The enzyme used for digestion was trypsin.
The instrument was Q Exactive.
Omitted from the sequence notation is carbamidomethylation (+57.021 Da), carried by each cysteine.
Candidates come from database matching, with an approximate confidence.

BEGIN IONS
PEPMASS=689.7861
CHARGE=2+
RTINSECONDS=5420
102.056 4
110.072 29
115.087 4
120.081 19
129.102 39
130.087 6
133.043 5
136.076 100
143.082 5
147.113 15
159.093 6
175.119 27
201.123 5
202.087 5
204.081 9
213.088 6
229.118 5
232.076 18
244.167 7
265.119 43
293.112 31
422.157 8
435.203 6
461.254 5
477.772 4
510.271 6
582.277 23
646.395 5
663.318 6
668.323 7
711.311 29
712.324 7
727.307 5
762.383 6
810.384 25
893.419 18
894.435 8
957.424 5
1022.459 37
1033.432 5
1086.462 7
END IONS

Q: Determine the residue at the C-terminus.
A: Arginine, i.e. R.

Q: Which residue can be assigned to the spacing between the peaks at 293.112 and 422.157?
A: Delta = 129.045; match: glutamate (E) (residue mass 129.043).

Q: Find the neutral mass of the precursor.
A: 1377.558 Da, obtained as 2 × (m/z − 1.00728).

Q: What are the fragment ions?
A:
102.056 → immonium E
120.081 → immonium F
136.076 → immonium Y
175.119 → y1
201.123 → int(VE-CO)
229.118 → int(VE)
265.119 → a2
293.112 → b2
422.157 → b3
435.203 → y3
582.277 → y4
711.311 → y5
810.384 → y6
893.419 → y7-CH4SO
957.424 → y7
1022.459 → y8-CH4SO
1086.462 → y8

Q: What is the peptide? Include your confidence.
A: YEEM[+15.9949]VEFMER (high)

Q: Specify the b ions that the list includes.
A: b2 and b3.

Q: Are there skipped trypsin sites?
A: No site was missed.

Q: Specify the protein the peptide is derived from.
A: 14-3-3-like protein (SHCRBa_268_K21_F_230, A0A059Q2A9, Saccharum hybrid), residues 24 to 33 (shared; other genes: 1).

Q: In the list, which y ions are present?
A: y1, y3, y4, y5, y6, y7 and y8.